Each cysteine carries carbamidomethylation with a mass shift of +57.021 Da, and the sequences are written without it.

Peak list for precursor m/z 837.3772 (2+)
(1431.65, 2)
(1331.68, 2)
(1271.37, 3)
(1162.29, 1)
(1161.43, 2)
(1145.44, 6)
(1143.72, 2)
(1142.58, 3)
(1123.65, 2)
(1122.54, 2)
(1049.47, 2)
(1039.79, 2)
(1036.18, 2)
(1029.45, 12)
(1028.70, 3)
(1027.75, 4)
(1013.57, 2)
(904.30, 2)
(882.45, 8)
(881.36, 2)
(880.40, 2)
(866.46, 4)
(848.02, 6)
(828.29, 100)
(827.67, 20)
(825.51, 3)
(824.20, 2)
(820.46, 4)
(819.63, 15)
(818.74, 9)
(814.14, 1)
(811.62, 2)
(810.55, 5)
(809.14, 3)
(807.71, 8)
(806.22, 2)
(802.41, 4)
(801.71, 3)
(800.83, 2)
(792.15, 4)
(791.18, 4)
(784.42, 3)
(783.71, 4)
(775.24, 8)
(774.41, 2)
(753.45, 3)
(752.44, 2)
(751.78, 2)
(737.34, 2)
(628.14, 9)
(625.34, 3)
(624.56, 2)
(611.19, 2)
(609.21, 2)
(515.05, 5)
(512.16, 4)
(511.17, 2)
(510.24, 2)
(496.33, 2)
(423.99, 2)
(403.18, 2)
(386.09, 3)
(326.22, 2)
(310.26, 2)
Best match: QNCELFEQLGEYK(ox)
Estimated confidence: 99%
Formula: C72H108N18O26S
Protein match: Albumin (ALB, P02768)
Position in protein: 414-426
Order taken from the database: Q1-N2, G10-E11, Y12-K13
Assigned peaks: y2 326.22, b3-NH3 386.09, b3 403.18, y4 512.16, b4-NH3 515.05, y5 625.34, b5-NH3 628.14, y6 753.45, b6-H2O 774.41, b6-NH3 775.24, b6 792.15, prec-H2O++ 828.29, y7 882.45, b7-NH3 904.30, y8 1029.45, b8 1049.47, y9 1142.58, y9 13C 1143.72, b9-NH3 1145.44, y11 1431.65

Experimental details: Sample species: Homo sapiens. The sample: strain: BT474; material: isolated integrin-associated adhesion complexes. The instrument used was LTQ FT. Low-resolution MS/MS; allow 0.5 m/z on fragment masses.